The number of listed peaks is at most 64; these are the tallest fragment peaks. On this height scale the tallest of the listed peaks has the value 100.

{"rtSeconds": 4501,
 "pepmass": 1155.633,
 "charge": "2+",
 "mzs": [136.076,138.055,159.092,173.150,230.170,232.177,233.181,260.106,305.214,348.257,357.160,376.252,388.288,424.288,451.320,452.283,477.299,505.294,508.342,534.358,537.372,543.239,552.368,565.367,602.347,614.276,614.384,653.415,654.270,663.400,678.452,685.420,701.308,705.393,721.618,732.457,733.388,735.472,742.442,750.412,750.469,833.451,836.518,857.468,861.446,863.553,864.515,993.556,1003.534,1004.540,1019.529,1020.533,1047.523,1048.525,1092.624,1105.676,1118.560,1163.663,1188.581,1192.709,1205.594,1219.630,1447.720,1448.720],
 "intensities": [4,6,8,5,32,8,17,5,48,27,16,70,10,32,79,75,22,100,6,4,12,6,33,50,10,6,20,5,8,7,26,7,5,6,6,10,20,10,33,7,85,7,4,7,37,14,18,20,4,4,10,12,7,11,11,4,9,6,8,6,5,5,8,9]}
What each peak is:
451.32,y1
552.37,y2
653.42,y3
750.47,y4
863.55,y5
1105.68,y7
1192.71,y8
376.25,b1
505.29,b2
602.35,b3
733.39,b4
861.45,b5
1047.52,b6
1118.56,b7
1205.59,b8
1447.72,b10
534.36,y2-H2O
732.46,y4-H2O
348.26,a1
477.30,a2
705.39,a4
833.45,a5
1019.53,a6
260.11,internal-MQ
357.16,internal-PMQ
543.24,internal-PMQW
614.28,internal-PMQWA
701.31,internal-PMQWAS
159.09,imm W
305.21,whole tag
1020.53,a6 isotope
1448.72,b10 isotope
Sequence: (tmtpro)-AEPMQWASLELPTTK(tmtpro) (high, 99%)
Mods: a TMTpro tag on the N-terminus and a TMTpro tag on K15; Calculated monoisotopic mass: 2309.2586 Da; Explained intensity: 59%; Bond coverage: 13 of 14; Organism: Rattus norvegicus

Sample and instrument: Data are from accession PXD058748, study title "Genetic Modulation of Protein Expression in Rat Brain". The sample analysed here came from Rattus norvegicus. Enzyme used for proteolysis: trypsin. MS instrument: Orbitrap Fusion | fragmentation: HCD.